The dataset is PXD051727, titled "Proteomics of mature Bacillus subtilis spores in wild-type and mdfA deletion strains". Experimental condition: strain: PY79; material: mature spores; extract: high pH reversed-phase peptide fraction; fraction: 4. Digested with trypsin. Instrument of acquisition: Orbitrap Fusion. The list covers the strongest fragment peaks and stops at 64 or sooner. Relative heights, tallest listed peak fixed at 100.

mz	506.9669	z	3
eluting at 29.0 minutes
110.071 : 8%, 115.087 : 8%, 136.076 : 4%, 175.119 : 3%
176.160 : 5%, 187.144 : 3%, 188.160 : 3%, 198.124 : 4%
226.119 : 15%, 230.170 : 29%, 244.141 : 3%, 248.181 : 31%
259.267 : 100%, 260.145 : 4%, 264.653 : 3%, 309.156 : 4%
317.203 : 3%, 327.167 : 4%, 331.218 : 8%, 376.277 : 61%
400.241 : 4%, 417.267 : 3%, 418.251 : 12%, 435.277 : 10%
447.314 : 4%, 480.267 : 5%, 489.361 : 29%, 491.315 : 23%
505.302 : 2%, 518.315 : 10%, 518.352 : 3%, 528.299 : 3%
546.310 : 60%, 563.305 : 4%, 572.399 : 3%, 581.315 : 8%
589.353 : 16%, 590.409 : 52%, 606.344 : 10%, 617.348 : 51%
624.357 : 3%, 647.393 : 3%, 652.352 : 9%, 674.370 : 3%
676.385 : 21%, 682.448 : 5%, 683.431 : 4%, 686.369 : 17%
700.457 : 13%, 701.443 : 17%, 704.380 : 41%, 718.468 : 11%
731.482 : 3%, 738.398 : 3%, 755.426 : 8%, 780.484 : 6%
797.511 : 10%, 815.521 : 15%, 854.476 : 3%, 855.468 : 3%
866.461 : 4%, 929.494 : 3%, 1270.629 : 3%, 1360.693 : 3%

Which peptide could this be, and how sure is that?
(tmt)-TSQASPQTIK(tmt) (99%)

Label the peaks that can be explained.
376.277 y1, 546.310 b3, 590.409 y3, 617.348 b4, 704.380 b5, 489.361 y2, 230.170 whole tag, 676.385 a5, 686.369 b5-H2O, 701.443 y4-NH3, 589.353 a4, 815.521 y5, 226.119 PQ internal, 700.457 y4-H2O, 418.251 b2, 718.468 y4, 518.315 a3, 797.511 y5-H2O, 331.218 b1, 309.156 PQT-H2O internal, 327.167 PQT internal, 198.124 PQ-CO internal, 400.241 b2-H2O, 528.299 b3-H2O, 572.399 y3-H2O, 929.494 b7

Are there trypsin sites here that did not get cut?
No, none.

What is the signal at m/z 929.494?
The signal at m/z 929.494 is annotated b7: the first 7 residues (TSQASPQ), charge 1+.